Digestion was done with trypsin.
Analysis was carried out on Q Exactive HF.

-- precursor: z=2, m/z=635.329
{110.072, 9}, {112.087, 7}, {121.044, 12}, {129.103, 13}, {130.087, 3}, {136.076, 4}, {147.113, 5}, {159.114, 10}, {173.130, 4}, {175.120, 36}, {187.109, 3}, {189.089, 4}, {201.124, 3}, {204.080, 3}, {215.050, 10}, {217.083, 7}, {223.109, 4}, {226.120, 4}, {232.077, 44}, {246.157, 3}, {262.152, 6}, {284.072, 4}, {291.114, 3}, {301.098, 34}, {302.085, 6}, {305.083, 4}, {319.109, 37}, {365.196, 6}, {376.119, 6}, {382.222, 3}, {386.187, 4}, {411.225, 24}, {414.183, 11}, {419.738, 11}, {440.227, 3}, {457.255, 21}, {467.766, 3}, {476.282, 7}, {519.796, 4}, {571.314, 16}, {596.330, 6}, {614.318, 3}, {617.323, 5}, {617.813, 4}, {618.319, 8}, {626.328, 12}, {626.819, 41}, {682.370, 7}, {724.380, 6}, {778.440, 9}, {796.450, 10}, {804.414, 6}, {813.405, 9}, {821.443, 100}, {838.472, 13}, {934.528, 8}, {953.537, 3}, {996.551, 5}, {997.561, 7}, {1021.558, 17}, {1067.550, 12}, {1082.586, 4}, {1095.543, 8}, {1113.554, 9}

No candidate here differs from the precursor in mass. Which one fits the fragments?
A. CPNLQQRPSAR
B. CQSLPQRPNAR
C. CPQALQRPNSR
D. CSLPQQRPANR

B; CQSLPQRPNAR. The counts of b and y ions that match are 3 for A, 11 for B, 3 for C and 4 for D.

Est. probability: 0.99
Ions assigned: [(175.120, "y1"), (246.157, "y2"), (457.255, "y4"), (838.472, "y7"), (419.738, "y7²⁺"), (476.282, "y8²⁺"), (519.796, "y9²⁺"), (232.077, "b2"), (319.109, "b3"), (813.405, "b7"), (1095.543, "b10"), (440.227, "y4-NH3"), (596.330, "y5-NH3"), (821.443, "y7-NH3"), (411.225, "y7-NH3²⁺"), (934.528, "y8-NH3"), (467.766, "y8-NH3²⁺"), (1021.558, "y9-NH3"), (215.050, "b2-NH3"), (301.098, "b3-H2O"), (302.085, "b3-NH3"), (414.183, "b4-H2O"), (204.080, "a2"), (291.114, "a3"), (1067.550, "a10"), (626.328, "precursor-H2O²⁺"), (626.819, "precursor-NH3²⁺"), (173.130, "internal SL-CO"), (201.124, "internal SL"), (226.120, "internal PQ"), (382.222, "internal PQR"), (112.087, "immonium R-NH3")]